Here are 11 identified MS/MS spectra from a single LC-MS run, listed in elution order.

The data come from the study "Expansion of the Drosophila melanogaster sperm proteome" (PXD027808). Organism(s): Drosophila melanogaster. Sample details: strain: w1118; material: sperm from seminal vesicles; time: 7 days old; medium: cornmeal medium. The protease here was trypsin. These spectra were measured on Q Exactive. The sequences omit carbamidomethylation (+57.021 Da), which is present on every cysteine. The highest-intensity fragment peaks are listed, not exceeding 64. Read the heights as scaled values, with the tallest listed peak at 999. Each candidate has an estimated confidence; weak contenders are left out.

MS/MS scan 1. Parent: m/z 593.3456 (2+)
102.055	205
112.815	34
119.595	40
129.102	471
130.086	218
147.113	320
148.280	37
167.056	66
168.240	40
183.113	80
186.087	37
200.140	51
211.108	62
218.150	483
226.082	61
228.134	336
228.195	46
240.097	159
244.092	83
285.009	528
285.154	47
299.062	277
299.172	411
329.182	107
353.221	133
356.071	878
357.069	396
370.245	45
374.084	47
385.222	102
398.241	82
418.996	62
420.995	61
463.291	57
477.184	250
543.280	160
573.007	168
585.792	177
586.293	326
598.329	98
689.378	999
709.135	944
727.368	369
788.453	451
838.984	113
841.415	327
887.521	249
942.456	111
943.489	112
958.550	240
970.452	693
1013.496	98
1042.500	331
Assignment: LNAVVPESTKK
Conf.: secure
Mass error: +0.1 ppm; Stretches of unproven order: L1-N2, P6-E7, S8-K10
Matched peaks:
689.378: y6
129.102: y1-H2O
788.453: y7
299.172: b3
228.134: b2
147.113: y1
887.521: y8
958.550: y9
130.086: y1-NH3
102.055: immonium E
543.280: internal PESTK
398.241: b4
211.108: b2-NH3
463.291: y4
200.140: a2
285.154: internal NAV
370.245: a4

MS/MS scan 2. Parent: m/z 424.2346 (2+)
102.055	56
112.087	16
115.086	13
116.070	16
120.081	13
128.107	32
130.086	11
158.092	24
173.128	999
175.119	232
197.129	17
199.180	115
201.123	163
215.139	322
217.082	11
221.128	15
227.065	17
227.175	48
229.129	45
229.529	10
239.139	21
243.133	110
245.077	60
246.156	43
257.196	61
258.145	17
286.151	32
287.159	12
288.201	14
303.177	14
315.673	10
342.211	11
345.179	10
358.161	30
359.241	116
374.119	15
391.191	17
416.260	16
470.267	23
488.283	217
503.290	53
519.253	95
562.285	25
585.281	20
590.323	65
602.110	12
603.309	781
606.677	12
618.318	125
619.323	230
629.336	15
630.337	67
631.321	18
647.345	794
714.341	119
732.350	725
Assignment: SLGSSIQR
Conf.: secure
Mass error: -1.5 ppm; Taxon: Drosophila melanogaster; Stretches of unproven order: S1-L2
Matched peaks:
173.128: a2
647.345: y6
175.119: y1
201.123: b2
590.323: y5
503.290: y4
286.151: y2-NH3
158.092: y1-NH3
258.145: b3
416.260: y3
112.087: immonium R-NH3
629.336: y6-H2O
303.177: y2
345.179: b4
Likely interfering peptide: IEDEIAR/2 at m/z 423.22, with b2 243.133, y2 246.156, b3 358.161, y3 359.241, y4 488.283, y5 603.309, y6 732.350

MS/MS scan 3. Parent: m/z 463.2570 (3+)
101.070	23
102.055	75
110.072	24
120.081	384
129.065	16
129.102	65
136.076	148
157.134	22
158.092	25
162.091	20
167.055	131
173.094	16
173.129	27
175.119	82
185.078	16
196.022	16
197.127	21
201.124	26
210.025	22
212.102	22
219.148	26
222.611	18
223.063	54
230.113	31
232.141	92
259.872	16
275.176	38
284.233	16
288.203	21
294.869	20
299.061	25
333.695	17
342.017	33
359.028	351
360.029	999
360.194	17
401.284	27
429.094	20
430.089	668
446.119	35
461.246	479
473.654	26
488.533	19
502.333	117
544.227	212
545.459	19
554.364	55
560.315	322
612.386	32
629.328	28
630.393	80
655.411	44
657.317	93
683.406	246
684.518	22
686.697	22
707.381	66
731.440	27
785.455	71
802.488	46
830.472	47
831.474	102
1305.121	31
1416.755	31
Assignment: REEELTQTLLR
Conf.: probable
Mass error: +1.8 ppm; Stretches of unproven order: R1-L5
Matched peaks:
502.333: y4
657.317: b5
175.119: y1
630.393: y5
102.055: immonium E
612.386: y5-H2O
629.328: a5
401.284: y3
731.440: y6
158.092: y1-NH3
101.070: immonium Q
288.203: y2

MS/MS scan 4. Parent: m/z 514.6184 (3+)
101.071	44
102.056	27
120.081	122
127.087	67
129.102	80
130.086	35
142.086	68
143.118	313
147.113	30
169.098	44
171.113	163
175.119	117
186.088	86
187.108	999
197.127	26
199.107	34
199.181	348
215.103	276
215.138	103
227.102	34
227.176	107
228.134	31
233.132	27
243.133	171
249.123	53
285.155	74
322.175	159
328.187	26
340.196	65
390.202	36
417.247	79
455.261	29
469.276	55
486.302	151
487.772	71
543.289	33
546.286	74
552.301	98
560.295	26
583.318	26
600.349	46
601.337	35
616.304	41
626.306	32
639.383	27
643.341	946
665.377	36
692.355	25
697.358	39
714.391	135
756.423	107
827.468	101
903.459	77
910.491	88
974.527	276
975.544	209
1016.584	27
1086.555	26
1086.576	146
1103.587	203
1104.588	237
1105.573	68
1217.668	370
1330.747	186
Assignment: AVVGQIAM[Oxidation]IPELER
Conf.: secure
Mass error: +3.3 ppm; Taxon: Drosophila melanogaster; Stretches of unproven order: A1-V2, V3-Q5, I6-A7, L12-E13
Matched peaks:
643.341: y5
143.118: a2
171.113: b2
322.175: y5++
175.119: y1
756.423: y6
417.247: y3
903.459: y7
546.286: y4
285.155: internal VGQ
101.071: immonium Q
455.261: b5
639.383: b7
102.056: immonium E
Likely interfering peptide: DVIIEFLNNPNKK/3 at m/z 515.29, with y1 147.113, b2 215.103, b3 328.187, y4 486.302, y5 600.349, y6 714.391, y7 827.468, y9 1103.587

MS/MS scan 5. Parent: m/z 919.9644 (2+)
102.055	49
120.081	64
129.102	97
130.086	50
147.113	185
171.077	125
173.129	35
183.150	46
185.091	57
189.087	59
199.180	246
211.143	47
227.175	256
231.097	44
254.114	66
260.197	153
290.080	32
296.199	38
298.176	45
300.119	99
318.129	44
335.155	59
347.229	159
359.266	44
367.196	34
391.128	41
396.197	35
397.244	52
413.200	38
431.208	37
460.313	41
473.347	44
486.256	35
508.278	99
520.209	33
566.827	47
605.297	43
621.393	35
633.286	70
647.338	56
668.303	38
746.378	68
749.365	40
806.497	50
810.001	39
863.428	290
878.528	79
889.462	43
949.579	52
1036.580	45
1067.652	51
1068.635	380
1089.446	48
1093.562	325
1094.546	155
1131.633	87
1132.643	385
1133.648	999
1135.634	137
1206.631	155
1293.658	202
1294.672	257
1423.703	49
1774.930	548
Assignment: LPSSTM[Oxidation]IGGDQEFLSLK
Conf.: secure
Mass error: +0.6 ppm; Taxon: Drosophila melanogaster; Stretches of unproven order: S4-T5, G8-F13
Matched peaks:
1093.562: y10
863.428: y16++
147.113: y1
347.229: y3
1206.631: y11
260.197: y2
129.102: y1-H2O
633.286: b6
746.378: b7
120.081: immonium F
130.086: y1-NH3
102.055: immonium E
211.143: b2
183.150: a2
298.176: b3
605.297: a6
460.313: y4
486.256: b5
367.196: b4-H2O
520.209: internal PSSTM[Oxidation]

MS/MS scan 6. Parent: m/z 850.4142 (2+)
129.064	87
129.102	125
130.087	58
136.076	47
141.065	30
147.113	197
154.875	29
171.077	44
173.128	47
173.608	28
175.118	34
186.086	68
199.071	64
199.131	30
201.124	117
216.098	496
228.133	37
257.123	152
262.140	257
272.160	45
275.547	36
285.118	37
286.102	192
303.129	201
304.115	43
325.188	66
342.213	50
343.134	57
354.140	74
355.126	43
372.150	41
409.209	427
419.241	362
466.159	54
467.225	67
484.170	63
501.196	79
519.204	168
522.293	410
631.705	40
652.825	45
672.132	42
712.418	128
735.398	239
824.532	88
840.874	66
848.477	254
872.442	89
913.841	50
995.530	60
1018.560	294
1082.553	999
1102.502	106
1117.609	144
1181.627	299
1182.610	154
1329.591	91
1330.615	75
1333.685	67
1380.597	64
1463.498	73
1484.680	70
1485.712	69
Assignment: TNSSEVSM[Oxidation]LNVLFDK
Conf.: secure
Mass error: +0.2 ppm; Taxon: Drosophila melanogaster; Stretches of unproven order: T1-N2, S4-E5, M8-L9, N10-V11
Matched peaks:
1082.553: y9
216.098: b2
409.209: y3
522.293: y4
1181.627: y10
1018.560: y9-CH4SO
262.140: y2
735.398: y6
303.129: b3
147.113: y1
286.102: b3-NH3
519.204: b5
129.102: y1-H2O
501.196: b5-H2O
199.071: b2-NH3
995.530: y8
130.087: y1-NH3
304.115: internal SSE
372.150: b4-H2O
285.118: b3-H2O
228.133: internal LN

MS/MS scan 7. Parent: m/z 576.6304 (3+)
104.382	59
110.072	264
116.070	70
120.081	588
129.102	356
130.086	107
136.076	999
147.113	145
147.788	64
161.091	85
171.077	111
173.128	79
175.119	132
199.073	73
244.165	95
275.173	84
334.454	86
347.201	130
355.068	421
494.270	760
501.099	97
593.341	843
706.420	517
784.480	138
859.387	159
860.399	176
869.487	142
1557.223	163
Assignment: KCEVVNEYLVFATR
Conf.: probable
Mass error: -1.1 ppm; Taxon: Drosophila melanogaster; Stretches of unproven order: K1-E7, A12-T13
Matched peaks:
136.076: immonium Y
593.341: y5
494.270: y4
120.081: immonium F
706.420: y6
859.387: b7
869.487: y7
175.119: y1
347.201: y3

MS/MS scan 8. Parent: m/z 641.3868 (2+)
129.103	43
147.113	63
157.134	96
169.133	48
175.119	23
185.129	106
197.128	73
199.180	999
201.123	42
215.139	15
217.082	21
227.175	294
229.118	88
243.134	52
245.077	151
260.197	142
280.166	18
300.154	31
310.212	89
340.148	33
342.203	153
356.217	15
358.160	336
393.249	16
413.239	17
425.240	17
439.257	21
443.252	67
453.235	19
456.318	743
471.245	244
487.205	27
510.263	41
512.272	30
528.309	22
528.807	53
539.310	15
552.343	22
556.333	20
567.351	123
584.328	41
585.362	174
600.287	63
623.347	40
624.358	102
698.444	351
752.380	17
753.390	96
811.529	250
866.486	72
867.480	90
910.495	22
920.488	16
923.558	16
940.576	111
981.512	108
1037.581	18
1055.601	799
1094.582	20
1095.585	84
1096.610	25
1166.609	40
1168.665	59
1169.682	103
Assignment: IIDELIEPVLK
Conf.: secure
Mass error: -0.1 ppm; Taxon: Drosophila melanogaster; Stretches of unproven order: P8-V9
Matched peaks:
199.180: a2
1055.601: y9
456.318: y4
698.444: y6
358.160: internal IDE
227.175: b2
811.529: y7
471.245: b4
585.362: y5
342.203: b3
245.077: internal DE
260.197: y2
567.351: y5-H2O
940.576: y8
310.212: internal PVL
229.118: internal ID
197.128: internal PV
443.252: a4
147.113: y1
243.134: internal EL
169.133: internal PV-CO
129.103: y1-H2O
201.123: internal ID-CO
584.328: b5
340.148: internal IDE-H2O
528.309: y9++
439.257: internal IEPV
217.082: internal DE-CO
556.333: a5
453.235: b4-H2O
1037.581: y9-H2O
356.217: internal ELI
215.139: internal EL-CO

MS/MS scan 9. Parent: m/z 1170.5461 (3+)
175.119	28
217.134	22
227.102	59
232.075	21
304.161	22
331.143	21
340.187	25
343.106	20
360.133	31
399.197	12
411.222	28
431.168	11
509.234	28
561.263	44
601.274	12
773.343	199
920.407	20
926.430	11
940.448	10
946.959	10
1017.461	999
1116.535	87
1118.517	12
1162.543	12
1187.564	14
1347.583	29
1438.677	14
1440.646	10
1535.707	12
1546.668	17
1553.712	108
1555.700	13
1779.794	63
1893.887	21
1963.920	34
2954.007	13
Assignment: LVELILHM[Oxidation]DDDQDPELAAQCAVPFPDQEER
Conf.: probable
Mass error: +1.1 ppm; Taxon: Drosophila melanogaster; Stretches of unproven order: L1-Q12, P14-E15, A18-Q19, P25-D26, Q27-E28
Matched peaks:
1017.461: y8
773.343: y6
1553.712: b13
1116.535: y9
1779.794: b15
227.102: internal PE
561.263: y4
1963.920: b17
360.133: internal AQC
1347.583: y11
509.234: y8++
175.119: y1
411.222: internal PELA
340.187: internal PEL
304.161: y2
232.075: internal CA
331.143: internal CAV
920.407: y7
1546.668: y13
1187.564: y10
1438.677: b12
1535.707: b13-H2O
431.168: internal AAQC
946.959: b16++

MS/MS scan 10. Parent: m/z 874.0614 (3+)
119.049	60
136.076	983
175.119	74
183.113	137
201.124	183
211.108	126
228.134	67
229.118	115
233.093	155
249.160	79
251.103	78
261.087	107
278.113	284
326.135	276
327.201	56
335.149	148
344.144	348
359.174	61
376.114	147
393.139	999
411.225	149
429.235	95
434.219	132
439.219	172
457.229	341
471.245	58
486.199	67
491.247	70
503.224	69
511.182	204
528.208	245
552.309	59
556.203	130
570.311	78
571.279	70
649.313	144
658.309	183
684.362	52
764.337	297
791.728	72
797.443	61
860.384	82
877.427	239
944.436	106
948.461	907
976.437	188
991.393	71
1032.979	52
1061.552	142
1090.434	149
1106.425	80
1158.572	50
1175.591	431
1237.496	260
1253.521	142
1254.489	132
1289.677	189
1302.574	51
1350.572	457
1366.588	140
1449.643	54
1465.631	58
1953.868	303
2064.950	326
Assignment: YNDYIGAM[Oxidation]NLVLFDDAMSHVCR
Conf.: probable
Competing matches: YNDYIGAMNLVLFDDAM[Oxidation]SHVCR - outside chance
Mass error: +2.6 ppm; Taxon: Drosophila melanogaster; Stretches of unproven order: Y1-N2, G6-L10, A16-M17
Matched peaks, assuming the first:
393.139: b3
136.076: immonium Y
1350.572: y11
2064.950: y18
278.113: b2
1237.496: y10
528.208: a4
976.437: y17++
658.309: y5
1090.434: y9
335.149: y2
376.114: b3-NH3
434.219: y3
556.203: b4
261.087: b2-NH3
860.384: y7
175.119: y1
571.279: y4
228.134: internal NL
327.201: internal NLV
1449.643: y12
1032.979: y18++
Likely interfering peptide: EVDLINIALDSAGTADK/2 at m/z 872.95, with b2 229.118, b3 344.144, b4 457.229, y5 491.247, b5 570.311, y7 649.313, y8 764.337, b7 797.443, y9 877.427, y10 948.461, y12 1175.591

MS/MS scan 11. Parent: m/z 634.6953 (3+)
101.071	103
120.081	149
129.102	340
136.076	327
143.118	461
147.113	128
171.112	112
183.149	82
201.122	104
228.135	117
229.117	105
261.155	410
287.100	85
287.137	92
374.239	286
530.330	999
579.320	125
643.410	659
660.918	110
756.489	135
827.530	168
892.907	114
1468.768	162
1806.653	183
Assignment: GIGYQLLDSQALLGVLNK
Conf.: secure
Mass error: +1.0 ppm; Taxon: Drosophila melanogaster; Stretches of unproven order: G1-I2, Y4-L7, D8-Q10, G14-V15
Matched peaks:
530.330: y5
643.410: y6
143.118: a2
261.155: y2
129.102: y1-H2O
136.076: immonium Y
374.239: y3
827.530: y8
756.489: y7
147.113: y1
579.320: y11++
228.135: b3
171.112: b2
229.117: internal LD
201.122: internal LD-CO
101.071: immonium Q
287.137: internal SQA